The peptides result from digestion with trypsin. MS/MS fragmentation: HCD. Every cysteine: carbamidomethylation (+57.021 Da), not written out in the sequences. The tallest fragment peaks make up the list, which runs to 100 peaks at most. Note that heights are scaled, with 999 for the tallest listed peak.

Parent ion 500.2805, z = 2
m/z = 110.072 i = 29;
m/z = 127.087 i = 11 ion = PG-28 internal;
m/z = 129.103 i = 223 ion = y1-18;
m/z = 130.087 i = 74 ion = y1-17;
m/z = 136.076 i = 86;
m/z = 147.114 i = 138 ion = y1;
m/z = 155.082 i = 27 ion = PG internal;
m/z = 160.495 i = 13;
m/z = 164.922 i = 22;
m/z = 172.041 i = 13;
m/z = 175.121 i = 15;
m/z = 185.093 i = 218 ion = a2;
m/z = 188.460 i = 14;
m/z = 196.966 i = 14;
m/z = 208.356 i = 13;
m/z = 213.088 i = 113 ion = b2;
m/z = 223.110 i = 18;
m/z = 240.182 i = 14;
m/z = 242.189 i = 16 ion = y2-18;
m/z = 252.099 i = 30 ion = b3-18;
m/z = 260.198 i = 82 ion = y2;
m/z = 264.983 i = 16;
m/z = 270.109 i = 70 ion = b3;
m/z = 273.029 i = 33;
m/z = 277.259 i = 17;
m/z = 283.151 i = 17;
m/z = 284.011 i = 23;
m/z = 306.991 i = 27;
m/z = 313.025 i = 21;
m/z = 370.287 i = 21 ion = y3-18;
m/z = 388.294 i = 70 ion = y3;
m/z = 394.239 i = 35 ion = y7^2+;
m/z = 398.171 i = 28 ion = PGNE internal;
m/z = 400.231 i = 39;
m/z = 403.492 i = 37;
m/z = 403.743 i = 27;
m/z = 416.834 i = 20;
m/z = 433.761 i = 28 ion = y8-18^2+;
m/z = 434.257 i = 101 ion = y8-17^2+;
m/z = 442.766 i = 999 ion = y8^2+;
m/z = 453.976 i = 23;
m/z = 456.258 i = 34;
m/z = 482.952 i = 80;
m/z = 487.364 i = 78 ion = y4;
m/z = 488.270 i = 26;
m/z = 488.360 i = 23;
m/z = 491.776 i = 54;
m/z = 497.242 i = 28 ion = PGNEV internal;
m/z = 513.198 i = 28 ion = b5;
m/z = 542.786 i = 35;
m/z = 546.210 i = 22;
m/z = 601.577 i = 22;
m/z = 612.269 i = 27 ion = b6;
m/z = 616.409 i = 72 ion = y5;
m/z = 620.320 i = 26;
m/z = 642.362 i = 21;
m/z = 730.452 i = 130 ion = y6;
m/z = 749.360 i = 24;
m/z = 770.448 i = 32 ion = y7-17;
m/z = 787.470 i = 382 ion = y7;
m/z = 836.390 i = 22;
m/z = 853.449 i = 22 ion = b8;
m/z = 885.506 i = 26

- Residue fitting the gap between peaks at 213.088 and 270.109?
  That is a gap of 57.021, so it matches glycine (G) (residue mass 57.021).

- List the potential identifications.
  DPGNEVKLK
Conf.: secure

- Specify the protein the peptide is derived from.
  Enoyl-CoA delta isomerase 2 (ECI2, O75521), residues 56 to 64.

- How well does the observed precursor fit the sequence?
  Theoretical m/z 500.2771; mass error +6.8 ppm.

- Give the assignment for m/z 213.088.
  Peak at m/z 213.088, assigned b2: the first 2 residues (DP), charge 1+.

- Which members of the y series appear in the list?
  y1, y2, y3, y4, y5, y6, y7 and y8.